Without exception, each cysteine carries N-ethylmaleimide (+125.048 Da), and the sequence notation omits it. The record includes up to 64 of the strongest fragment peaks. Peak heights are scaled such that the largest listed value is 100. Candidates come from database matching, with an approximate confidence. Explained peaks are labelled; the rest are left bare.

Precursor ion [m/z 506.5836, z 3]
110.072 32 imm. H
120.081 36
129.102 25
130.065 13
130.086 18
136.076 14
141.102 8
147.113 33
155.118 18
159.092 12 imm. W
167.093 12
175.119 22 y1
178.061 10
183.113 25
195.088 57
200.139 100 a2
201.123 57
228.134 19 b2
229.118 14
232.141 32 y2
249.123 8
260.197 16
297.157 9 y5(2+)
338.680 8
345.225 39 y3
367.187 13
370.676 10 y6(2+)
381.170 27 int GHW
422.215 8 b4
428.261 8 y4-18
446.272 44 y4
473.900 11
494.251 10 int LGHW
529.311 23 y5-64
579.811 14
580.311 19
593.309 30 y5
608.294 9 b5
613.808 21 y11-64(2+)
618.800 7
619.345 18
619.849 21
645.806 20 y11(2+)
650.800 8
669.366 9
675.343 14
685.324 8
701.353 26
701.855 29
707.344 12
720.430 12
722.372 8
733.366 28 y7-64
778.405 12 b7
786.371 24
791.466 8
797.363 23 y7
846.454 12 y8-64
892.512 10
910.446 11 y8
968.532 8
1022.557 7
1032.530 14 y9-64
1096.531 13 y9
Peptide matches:
  NLGHWLGM[+15.9949]M[+15.9949]TLGR (very strong)
Modified residues: oxidation on M8 and oxidation on M9
Elemental formula: C65H104N20O18S2
Intensity explained: 47%
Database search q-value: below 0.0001
From protein: Not1, isoform H (Not1, A0A0B4LEZ3)
Neutral mass: 1516.729 Da

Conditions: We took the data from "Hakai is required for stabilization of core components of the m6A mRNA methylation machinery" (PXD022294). Organism(s): Drosophila melanogaster. Conditions of this sample: strain: S2R+; material: cells; genotype: control knockdown (lacZ dsRNA). Protease: trypsin. Acquisition details: instrument Q Exactive Plus, fragmentation HCD.